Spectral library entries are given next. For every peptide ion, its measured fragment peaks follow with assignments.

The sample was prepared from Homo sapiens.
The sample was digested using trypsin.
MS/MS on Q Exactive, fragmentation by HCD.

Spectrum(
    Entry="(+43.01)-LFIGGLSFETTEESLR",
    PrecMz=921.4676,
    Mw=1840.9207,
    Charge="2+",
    mz=np.array([110.07, 120.07, 120.08, 121.54, 129.10, 136.08, 137.06, 139.09, 152.53, 157.10, 158.09, 160.83, 163.18, 169.13, 171.11, 172.07, 175.12, 175.13, 183.15, 185.09, 193.10, 197.13, 201.12, 211.14, 228.13, 233.17, 254.15, 261.16, 276.17, 280.17, 288.20, 304.17, 329.22, 330.15, 351.36, 358.14, 375.24, 417.25, 422.18, 429.04, 451.41, 462.24, 474.04, 474.27, 504.28, 531.29, 589.68, 812.46, 835.41, 964.45, 999.51, 1111.52, 1198.55, 1208.93]),
    intensity=np.array([2, 4, 92, 2, 25, 5, 2, 2, 2, 41, 3, 2, 3, 2, 3, 3, 21, 3, 7, 3, 3, 3, 8, 3, 5, 13, 3, 5, 4, 4, 15, 100, 3, 4, 4, 13, 7, 36, 6, 4, 4, 4, 3, 23, 13, 17, 4, 5, 13, 15, 4, 13, 7, 5]),
    annotation=["", "", "F immonium", "", "a1", "", "", "", "", "b1", "y1-17", "", "", "", "IG internal", "", "y1", "", "", "", "", "", "LS internal", "", "IGG internal", "FI-28 internal", "", "FI internal", "a2", "", "y2", "b2", "", "", "", "", "y3", "b3", "", "", "", "", "", "b4", "y4", "b5", "", "", "y7", "y8", "", "y9", "y10", ""]
)
Chance of being right: 90%

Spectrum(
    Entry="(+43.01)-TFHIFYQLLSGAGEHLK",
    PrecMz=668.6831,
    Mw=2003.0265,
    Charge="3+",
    mz=np.array([110.07, 115.56, 119.05, 120.08, 120.09, 129.07, 129.10, 130.09, 133.09, 136.08, 138.06, 141.10, 145.06, 147.11, 157.10, 169.10, 169.13, 171.08, 171.15, 173.13, 181.10, 185.17, 197.13, 199.18, 201.12, 209.86, 213.16, 223.15, 227.18, 251.15, 260.20, 267.11, 268.16, 269.16, 270.18, 292.13, 296.20, 324.13, 341.22, 359.03, 361.03, 386.18, 397.26, 401.19, 426.71, 429.19, 452.19, 490.74, 521.21, 537.28, 539.22, 542.27, 563.34, 565.28, 583.32, 621.02, 652.30, 654.35, 655.35, 689.34, 711.38, 798.41, 852.41, 869.44, 911.51, 931.01, 975.79, 980.46, 1386.62, 1471.01]),
    intensity=np.array([57, 3, 4, 27, 3, 12, 11, 4, 4, 100, 3, 20, 7, 8, 26, 26, 12, 4, 3, 6, 7, 8, 24, 22, 5, 4, 6, 25, 6, 39, 5, 5, 9, 5, 10, 24, 12, 11, 6, 11, 11, 7, 22, 19, 10, 74, 6, 5, 11, 6, 18, 83, 6, 10, 18, 6, 18, 9, 5, 94, 32, 60, 27, 6, 8, 7, 6, 21, 6, 6]),
    annotation=["H immonium", "", "", "F immonium", "", "GA internal", "y1-18", "y1-17", "", "Y immonium", "", "", "b1", "y1", "", "", "", "", "", "LS-28 internal", "", "", "", "LL-28 internal", "LS internal", "", "", "HI-28 internal", "LL internal", "HI internal", "y2", "EH internal", "", "", "", "b2", "", "GEH internal", "", "", "", "", "y3", "a3", "b6(2+)", "b3", "", "b7(2+)", "", "", "", "b4", "", "", "y5", "", "", "y6", "", "b5", "y7", "y8", "b6", "", "", "", "", "b7", "", ""]
)
Chance of being right: 90%